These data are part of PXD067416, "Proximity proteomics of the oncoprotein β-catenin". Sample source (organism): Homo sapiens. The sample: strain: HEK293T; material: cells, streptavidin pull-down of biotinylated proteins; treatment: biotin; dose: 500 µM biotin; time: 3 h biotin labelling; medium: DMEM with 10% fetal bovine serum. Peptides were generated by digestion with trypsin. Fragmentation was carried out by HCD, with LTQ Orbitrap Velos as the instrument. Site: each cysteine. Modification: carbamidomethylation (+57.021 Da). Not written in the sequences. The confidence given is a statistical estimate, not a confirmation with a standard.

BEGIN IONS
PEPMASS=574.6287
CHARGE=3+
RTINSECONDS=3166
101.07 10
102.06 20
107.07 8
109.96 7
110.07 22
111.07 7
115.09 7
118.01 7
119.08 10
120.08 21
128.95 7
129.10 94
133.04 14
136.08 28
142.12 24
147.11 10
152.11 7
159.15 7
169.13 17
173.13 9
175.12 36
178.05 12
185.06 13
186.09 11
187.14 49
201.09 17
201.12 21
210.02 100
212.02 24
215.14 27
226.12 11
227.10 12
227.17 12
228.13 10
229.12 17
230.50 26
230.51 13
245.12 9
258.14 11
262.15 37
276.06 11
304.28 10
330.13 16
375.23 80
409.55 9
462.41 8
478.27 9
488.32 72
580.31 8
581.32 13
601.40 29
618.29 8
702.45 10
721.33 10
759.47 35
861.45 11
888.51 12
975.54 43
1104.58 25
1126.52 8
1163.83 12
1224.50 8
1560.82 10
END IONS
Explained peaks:
102.06	imm E
133.04	imm C(cam)
175.12	y1+
187.14	a2+
215.14	b2+
245.12	y2-NH3+
262.15	y2+
375.23	y3+
488.32	y4+
601.40	y5+
618.29	b5+
702.45	y6+
759.47	y7+
888.51	y8+
975.54	y9+
1104.58	y10+
Proposed sequence: ITCDKESEGTLLLSR - very strong
Mods: only the fixed ones
Monoisotopic mass: 1720.8666 Da
Precursor error: -1.3 ppm
Cleavages seen: 11 of 14
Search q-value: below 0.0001
Taxon: Homo sapiens
Order not fixed by the main ion series: I1-T2, C3-K5